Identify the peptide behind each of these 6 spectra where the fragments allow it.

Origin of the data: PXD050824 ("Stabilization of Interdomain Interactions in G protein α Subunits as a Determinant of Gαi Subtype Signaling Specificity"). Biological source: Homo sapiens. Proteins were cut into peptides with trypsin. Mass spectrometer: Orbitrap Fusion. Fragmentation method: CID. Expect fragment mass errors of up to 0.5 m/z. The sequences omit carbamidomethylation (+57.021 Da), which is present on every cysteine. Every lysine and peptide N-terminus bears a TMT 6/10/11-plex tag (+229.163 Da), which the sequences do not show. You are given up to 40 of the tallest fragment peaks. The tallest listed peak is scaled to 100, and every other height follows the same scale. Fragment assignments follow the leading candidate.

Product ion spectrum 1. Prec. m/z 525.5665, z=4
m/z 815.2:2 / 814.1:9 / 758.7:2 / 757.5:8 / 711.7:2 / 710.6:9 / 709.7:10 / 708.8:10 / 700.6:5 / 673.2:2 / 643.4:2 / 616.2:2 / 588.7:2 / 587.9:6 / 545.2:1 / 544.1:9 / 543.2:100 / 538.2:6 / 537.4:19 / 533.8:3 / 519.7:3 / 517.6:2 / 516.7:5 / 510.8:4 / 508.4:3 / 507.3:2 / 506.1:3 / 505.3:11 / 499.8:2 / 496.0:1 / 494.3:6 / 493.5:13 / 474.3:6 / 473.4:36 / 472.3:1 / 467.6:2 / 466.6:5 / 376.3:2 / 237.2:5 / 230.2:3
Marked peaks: 376.3 (y1+ +K); 473.4 (y2+ +P); 237.2 (y2++); 673.2 (y11++); 708.8 (y12++ +A); 587.9 (b8++); 814.1 (b12++); 474.3 (y2+ 13C)
Peptide: KPASSSSAPQNIPK [fairly high, 95%]
Theoretical neutral mass: 2098.2355 Da | Species: Homo sapiens

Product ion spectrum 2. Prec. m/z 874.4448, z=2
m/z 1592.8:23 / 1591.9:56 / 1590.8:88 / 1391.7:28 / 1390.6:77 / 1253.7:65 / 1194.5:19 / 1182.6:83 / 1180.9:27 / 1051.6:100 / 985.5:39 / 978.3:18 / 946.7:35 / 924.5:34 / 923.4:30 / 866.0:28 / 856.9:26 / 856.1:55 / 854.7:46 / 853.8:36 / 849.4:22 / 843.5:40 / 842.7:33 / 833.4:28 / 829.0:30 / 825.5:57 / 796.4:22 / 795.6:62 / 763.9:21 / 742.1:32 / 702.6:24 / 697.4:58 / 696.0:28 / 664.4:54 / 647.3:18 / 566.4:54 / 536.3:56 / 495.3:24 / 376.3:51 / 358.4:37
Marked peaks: 376.3 (y1+ +K); 536.3 (y2+ +C); 664.4 (y3+ +Q); 923.4 (y5+ +CV); 1051.6 (y6+ +Q); 1182.6 (y7+ +M); 1253.7 (y8+ +A); 1390.6 (y9+ +H); 696.0 (y9++); 495.3 (b2+ +QH); 566.4 (b3+ +A); 697.4 (b4+ +M); 825.5 (b5+ +Q); 985.5 (b6+ +C); 647.3 (y3-NH3+); 1194.5 (b8-H2O+); 358.4 (b1+ or y1-H2O+); 1391.7 (y9+ 13C)
Peptide: QHAMQCVQCK [high, 99%]
Theoretical neutral mass: 1746.8733 Da | Species: Homo sapiens

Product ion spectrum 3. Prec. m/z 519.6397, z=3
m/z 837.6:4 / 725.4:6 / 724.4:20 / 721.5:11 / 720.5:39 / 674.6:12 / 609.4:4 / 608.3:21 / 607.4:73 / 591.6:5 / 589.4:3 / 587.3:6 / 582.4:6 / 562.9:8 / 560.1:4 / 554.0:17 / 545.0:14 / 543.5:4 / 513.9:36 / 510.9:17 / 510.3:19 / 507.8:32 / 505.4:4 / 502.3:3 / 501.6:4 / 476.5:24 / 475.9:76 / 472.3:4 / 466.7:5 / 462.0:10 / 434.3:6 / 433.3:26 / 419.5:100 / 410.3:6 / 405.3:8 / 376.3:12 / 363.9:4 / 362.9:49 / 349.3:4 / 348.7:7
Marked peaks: 376.3 (y1+ +K); 433.3 (y2+ +G); 607.4 (y4+ +SS); 720.5 (y5+ +L); 543.5 (y8++ +DHL); 472.3 (b2+ +IE); 587.3 (b3+ +D); 724.4 (b4+ +H); 837.6 (b5+ +L); 419.5 (b5++); 475.9 (b6++ +L); 562.9 (b8++ +SS); 591.6 (b9++ +G); 502.3 (y3-H2O+); 589.4 (y4-H2O+); 510.3 (b7-H2O++); 554.0 (b8-H2O++); 362.9 (b4++ or y8+++); 513.9 (parent-H2O+++); 434.3 (y2+ 13C); 608.3 (y4+ 13C); 721.5 (y5+ 13C); 725.4 (b4+ 13C)
Peptide: IEDHLLSSGK [high, 99%]
Theoretical neutral mass: 1555.8976 Da | Species: Homo sapiens

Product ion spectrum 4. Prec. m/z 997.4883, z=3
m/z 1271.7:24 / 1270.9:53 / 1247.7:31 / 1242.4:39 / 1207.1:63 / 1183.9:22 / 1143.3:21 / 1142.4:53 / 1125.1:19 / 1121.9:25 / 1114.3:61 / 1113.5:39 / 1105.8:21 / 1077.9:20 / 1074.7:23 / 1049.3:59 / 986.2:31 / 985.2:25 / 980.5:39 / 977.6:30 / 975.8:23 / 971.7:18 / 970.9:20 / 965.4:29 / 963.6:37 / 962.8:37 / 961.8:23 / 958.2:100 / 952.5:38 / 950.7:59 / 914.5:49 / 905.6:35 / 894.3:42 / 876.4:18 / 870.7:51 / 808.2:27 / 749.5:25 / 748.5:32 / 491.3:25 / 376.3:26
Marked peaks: 894.3 (y9+); 905.6 (b14++); 962.8 (b15++ +D); 1049.3 (b17++ +AT); 1077.9 (b18++ +G); 1142.4 (b19++ +E); 1270.9 (b22++ +EGA); 876.4 (y9-H2O+)
Peptide: ISLAEMLEDLHISQDATGEEGASMLT [low, 60%]

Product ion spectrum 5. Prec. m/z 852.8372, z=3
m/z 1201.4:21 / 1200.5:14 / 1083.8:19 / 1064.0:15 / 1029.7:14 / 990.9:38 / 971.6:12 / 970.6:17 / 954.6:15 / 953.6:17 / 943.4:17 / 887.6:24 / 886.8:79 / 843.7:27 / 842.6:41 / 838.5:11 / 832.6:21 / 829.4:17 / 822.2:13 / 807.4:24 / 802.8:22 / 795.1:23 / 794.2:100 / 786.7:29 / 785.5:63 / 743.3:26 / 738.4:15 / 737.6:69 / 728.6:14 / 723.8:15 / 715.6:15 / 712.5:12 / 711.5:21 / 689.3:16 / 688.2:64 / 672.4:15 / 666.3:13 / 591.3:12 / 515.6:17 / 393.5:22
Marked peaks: 591.3 (y4+); 785.5 (y6+ +PP); 393.5 (y6++); 842.6 (y7+ +G); 970.6 (y8+ +Q); 1083.8 (y9+ +I); 943.4 (y14++); 1064.0 (y16++ +LE); 672.4 (b4+); 1029.7 (b5+ +K); 515.6 (b5++); 688.2 (b8++ +PFT); 737.6 (b9++ +V); 794.2 (b10++ +I); 886.8 (b12++ +QG); 728.6 (b9-H2O++); 786.7 (y6+ 13C); 843.7 (y7+ 13C); 971.6 (y8+ 13C)
Peptide: EALEKPFTVIQGPPGTGK [high, 99%]
Theoretical neutral mass: 2555.4932 Da | Species: Homo sapiens

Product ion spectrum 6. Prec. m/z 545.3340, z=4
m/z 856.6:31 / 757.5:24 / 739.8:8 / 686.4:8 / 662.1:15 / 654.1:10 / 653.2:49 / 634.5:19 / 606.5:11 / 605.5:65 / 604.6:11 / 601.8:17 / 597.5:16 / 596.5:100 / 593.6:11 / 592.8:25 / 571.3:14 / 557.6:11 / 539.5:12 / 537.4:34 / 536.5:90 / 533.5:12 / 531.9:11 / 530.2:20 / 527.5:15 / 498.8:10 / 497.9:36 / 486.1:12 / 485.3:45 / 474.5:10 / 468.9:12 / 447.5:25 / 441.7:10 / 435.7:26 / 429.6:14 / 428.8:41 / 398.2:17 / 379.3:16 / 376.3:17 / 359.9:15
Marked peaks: 376.3 (y1+ +K); 447.5 (y3++ +CK); 497.9 (y4++ +T); 605.5 (y6++ +NT); 662.1 (y7++ +L); 557.6 (b3+ +ITL); 686.4 (b4+ +E); 757.5 (b5+ +A); 856.6 (b6+ +V); 428.8 (b6++); 485.3 (b7++ +L); 539.5 (b3-H2O+); 739.8 (b5-H2O+); 533.5 (b8-H2O++)
Peptide: ITLEAVLNTTCKK [high, 99%]
Theoretical neutral mass: 2177.3062 Da | Species: Homo sapiens